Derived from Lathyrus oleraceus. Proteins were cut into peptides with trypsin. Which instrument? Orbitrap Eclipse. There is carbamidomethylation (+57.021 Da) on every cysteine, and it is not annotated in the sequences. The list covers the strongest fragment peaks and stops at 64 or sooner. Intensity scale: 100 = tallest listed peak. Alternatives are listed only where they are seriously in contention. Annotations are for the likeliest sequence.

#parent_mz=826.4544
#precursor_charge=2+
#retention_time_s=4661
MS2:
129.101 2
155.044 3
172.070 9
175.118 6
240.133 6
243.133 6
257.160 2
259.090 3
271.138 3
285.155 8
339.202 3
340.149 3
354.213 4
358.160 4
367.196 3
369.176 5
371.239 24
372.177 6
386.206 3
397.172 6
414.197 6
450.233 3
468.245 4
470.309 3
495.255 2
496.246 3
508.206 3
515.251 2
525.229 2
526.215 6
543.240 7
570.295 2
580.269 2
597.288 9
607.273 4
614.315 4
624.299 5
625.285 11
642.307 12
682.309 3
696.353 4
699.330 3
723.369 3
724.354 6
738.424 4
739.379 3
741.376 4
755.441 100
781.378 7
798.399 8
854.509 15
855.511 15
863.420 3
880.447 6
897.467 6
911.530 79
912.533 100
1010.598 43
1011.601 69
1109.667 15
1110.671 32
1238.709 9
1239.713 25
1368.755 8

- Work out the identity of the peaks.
  175.12: y1+ +R
371.24: y3+ +PV
470.31: y4+ +V
755.44: y7+ +PTS
854.51: y8+ +V
911.53: y9+ +G
1010.60: y10+ +V
1109.67: y11+ +V
1238.71: y12+ +E
172.07: b2+ +GN
285.16: b3+ +L
414.20: b4+ +E
543.24: b5+ +E
642.31: b6+ +V
741.38: b7+ +V
798.40: b8+ +G
897.47: b9+ +V
354.21: y3-NH3+
155.04: b2-NH3+
397.17: b4-NH3+
525.23: b5-H2O+
526.22: b5-NH3+
624.30: b6-H2O+
625.29: b6-NH3+
723.37: b7-H2O+
724.35: b7-NH3+
781.38: b8-NH3+
880.45: b9-NH3+
257.16: a3+
386.21: a4+
614.32: a6+
243.13: int LE
259.09: int EE
340.15: int EEV-H2O
358.16: int EEV
372.18: int LEE
855.51: y8+ isotope

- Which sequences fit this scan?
  GNLEEVVGVPTSVPVR
Conf.: 0.99

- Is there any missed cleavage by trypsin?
  Zero.

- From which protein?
  Rhodanese domain-containing protein (KIW84_024407, A0A9D4YGF7, Pisum sativum), residues 64 to 79.

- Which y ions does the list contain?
  y1, y3, y4, y7, y8, y9, y10, y11 and y12.

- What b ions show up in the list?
  b2, b3, b4, b5, b6, b7, b8 and b9.